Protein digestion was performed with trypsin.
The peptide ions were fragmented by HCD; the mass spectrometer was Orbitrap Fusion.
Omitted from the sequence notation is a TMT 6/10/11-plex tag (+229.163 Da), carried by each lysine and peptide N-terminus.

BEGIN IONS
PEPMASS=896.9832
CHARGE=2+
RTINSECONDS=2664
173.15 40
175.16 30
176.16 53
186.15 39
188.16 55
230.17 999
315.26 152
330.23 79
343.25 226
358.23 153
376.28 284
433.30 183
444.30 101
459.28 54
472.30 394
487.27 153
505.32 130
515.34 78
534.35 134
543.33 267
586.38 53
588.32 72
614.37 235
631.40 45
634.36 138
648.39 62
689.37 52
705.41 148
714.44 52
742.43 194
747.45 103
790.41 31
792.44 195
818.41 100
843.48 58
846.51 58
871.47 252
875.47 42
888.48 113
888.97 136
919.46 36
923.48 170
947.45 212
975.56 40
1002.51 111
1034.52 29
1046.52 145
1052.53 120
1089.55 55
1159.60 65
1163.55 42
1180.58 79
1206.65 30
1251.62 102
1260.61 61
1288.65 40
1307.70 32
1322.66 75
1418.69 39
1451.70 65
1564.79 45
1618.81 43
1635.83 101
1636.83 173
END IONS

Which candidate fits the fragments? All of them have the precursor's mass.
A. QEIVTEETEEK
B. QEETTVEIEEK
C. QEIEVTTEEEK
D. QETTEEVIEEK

Candidate D.

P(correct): 99%
Fragment annotation: y1 = 376.28 | y2 = 505.32 | y3 = 634.36 | y4 = 747.45 | y5 = 846.51 | y6 = 975.56 | b1 = 358.23 | b2 = 487.27 | b3 = 588.32 | b4 = 689.37 | b5 = 818.41 | b6 = 947.45 | b7 = 1046.52 | b8 = 1159.60 | b9 = 1288.65 | a1 = 330.23 | a2 = 459.28 | a5 = 790.41 | a6 = 919.46 | prec-NH3²⁺ = 888.48 | tag ion = 230.17 | prec-NH3²⁺ 13C = 888.97
Looks chimeric with: LEAAQEMSGNTGK (2+), giving y2 = 433.30 | b2 = 472.30 | y3 = 534.35 | b3 = 543.33 | b4 = 614.37 | y4 = 648.39 | y5 = 705.41 | b5 = 742.43 | y6 = 792.44 | b6 = 871.47 | y7 = 923.48 | b7 = 1002.51 | y8 = 1052.53 | b8 = 1089.55 | y9 = 1180.58 | y10 = 1251.62 | b10 = 1260.61 | y11 = 1322.66 | b12 = 1418.69 | y12 = 1451.70